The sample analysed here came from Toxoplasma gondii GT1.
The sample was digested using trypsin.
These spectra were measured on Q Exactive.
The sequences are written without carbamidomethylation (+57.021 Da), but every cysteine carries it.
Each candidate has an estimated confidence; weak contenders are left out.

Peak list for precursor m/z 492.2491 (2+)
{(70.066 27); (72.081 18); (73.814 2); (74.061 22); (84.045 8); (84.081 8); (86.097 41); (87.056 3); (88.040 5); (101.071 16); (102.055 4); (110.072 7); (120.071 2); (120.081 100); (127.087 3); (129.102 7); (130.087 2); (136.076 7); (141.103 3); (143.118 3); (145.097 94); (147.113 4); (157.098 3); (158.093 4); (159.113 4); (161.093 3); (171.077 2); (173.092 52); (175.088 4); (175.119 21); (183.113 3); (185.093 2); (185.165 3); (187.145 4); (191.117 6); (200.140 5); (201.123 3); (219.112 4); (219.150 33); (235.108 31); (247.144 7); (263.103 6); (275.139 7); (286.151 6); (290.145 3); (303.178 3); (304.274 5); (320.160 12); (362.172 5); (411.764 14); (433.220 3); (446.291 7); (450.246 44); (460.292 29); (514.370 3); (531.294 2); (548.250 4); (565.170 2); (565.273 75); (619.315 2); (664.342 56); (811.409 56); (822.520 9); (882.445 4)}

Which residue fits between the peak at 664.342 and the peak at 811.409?
A gap of 147.067 fits phenylalanine (F), residue mass 147.068.

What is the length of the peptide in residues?
8 residues in total.

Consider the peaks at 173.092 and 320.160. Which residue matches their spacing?
Gap 147.068: phenylalanine (F), residue mass 147.068.

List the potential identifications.
TAFVDFQR (confidence 99%)

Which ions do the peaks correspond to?
- imm. V, 72.081
- a(1), 74.061
- imm. Q-NH3, 84.045
- imm. D, 88.040
- imm. Q, 101.071
- imm. F, 120.081
- a(2), 145.097
- y(1)-NH3, 158.093
- b(2), 173.092
- y(1), 175.119
- internal AF-CO, 191.117
- internal AF, 219.112
- internal FV-CO, 219.150
- internal DF-CO, 235.108
- internal FV, 247.144
- internal DF, 263.103
- y(2)-NH3, 286.151
- y(2), 303.178
- b(3), 320.160
- internal FVD, 362.172
- y(3)-NH3, 433.220
- y(3), 450.246
- y(4)-NH3, 548.250
- y(4), 565.273
- y(5), 664.342
- y(6), 811.409
- y(7), 882.445

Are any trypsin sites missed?
No.

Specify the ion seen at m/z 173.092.
The peak at m/z 173.092 comes from b(2), that is, the first 2 residues (TA), charge 1+.